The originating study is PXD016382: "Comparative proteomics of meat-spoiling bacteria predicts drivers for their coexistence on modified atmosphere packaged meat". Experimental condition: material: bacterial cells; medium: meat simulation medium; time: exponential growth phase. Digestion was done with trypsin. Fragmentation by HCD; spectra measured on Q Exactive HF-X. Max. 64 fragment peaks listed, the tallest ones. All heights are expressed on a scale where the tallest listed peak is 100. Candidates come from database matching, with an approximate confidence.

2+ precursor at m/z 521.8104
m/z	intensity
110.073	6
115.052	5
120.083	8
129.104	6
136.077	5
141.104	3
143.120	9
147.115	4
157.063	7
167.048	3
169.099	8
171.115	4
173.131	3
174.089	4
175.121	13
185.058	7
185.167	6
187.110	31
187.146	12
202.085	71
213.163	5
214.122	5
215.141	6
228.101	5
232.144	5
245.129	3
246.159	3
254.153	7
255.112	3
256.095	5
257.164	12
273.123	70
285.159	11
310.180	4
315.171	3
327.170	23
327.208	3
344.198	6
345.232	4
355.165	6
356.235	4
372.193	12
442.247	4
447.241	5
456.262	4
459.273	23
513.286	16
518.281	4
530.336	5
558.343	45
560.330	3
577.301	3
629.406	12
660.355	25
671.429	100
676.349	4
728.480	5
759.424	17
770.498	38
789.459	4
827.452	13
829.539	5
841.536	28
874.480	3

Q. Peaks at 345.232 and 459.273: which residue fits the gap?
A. Observed 114.041, residue mass 114.043, matched to asparagine (N).

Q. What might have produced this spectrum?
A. SNAVLVNIGR
Certainty: almost certain, 99%

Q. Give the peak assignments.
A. 143.120 = int AV-CO, 171.115 = int AV, 174.089 = a2, 175.121 = y1, 185.058 = b2-NH3, 185.167 = int VL-CO, 202.085 = b2, 213.163 = int VL, 214.122 = int VN, 232.144 = y2, 245.129 = a3, 255.112 = b3-H2O, 256.095 = b3-NH3, 273.123 = b3, 327.208 = int LVN, 344.198 = a4, 345.232 = y3, 355.165 = b4-NH3, 372.193 = b4, 442.247 = y4-NH3, 459.273 = y4, 558.343 = y5, 671.429 = y6, 770.498 = y7, 841.536 = y8
Probable second peptide in the scan: GGGIVFGPSPR (2+), giving 115.052 = b2, 285.159 = b4, 456.262 = y4, 513.286 = y5, 660.355 = y6, 759.424 = y7